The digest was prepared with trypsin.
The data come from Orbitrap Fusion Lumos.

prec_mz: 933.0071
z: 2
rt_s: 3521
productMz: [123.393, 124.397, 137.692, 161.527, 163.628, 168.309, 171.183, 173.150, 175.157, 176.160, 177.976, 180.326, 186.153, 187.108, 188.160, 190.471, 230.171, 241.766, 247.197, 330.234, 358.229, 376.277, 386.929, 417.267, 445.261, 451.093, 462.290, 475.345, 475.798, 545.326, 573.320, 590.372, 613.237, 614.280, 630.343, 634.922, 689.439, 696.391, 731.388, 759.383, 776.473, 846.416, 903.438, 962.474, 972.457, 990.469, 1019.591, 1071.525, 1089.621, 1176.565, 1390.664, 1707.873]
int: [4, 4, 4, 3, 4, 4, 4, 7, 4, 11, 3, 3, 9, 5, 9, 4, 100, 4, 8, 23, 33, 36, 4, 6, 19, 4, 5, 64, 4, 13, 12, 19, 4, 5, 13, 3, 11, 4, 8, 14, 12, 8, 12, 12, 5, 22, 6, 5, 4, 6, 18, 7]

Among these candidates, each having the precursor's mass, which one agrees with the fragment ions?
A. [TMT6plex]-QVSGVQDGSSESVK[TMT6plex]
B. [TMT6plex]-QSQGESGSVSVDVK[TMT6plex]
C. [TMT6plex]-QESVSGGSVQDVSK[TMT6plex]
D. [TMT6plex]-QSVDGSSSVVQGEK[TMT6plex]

Answer: B, [TMT6plex]-QSQGESGSVSVDVK[TMT6plex]. Ion types: b and y; matched: 4 for A, 16 for B, 2 for C and 3 for D.

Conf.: secure
Fragment annotation:
187.108	internal-SV
230.171	tag ion
330.234	a1
358.229	b1
376.277	y1
417.267	a2
445.261	b2
475.345	y2
545.326	a3
573.320	b3
590.372	y3
630.343	b4
689.439	y4
731.388	a5
759.383	b5
776.473	y5
846.416	b6
903.438	b7
962.474	a8
972.457	b8-H2O
990.469	b8
1019.591	y8
1071.525	b9-H2O
1176.565	b10
1390.664	b12